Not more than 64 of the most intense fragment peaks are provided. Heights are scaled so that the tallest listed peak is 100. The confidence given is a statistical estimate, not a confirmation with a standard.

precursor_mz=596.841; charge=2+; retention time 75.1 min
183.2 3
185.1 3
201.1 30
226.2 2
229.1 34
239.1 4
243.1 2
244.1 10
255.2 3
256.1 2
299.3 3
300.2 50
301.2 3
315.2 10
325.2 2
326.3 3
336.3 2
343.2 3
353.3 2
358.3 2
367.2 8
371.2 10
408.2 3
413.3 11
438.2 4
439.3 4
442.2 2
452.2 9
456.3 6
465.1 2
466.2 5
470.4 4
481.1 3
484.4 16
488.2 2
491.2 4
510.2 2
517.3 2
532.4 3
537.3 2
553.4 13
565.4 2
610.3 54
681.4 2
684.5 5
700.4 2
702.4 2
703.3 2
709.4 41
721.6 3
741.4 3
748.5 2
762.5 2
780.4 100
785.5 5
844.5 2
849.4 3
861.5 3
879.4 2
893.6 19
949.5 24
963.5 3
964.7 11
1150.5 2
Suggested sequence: DLAIAVGTHAPK
Assignment confidence: very high, 99%
Elemental formula: C53H89N15O16; Theoretical neutral mass: 1191.6612 Da; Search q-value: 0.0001
Peak assignments:
mz,ion
201.1,a2
226.2,y2-H2O
229.1,b2
244.1,y2
300.2,b3
315.2,y3
413.3,b4
452.2,y4
456.3,a5
466.2,b5-H2O
484.4,b5
553.4,y5
565.4,b6-H2O
610.3,y6
709.4,y7
741.4,b8
762.5,y8-H2O
780.4,y8
893.6,y9
949.5,b10
964.7,y10

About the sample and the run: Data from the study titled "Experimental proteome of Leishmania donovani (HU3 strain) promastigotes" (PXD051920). In terms of species, the sample is from Leishmania donovani. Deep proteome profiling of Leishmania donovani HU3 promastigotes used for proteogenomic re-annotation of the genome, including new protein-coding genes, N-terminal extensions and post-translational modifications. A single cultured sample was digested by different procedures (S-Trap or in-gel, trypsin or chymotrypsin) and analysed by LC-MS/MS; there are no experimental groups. The sample: strain: HU3; material: promastigote cells; time: mid-logarithmic growth phase; medium: RPMI with 10% fetal bovine serum and hemin. Digestion: trypsin. MS instrument: LTQ Orbitrap Velos. Fragment m/z values are accurate only to about 0.5.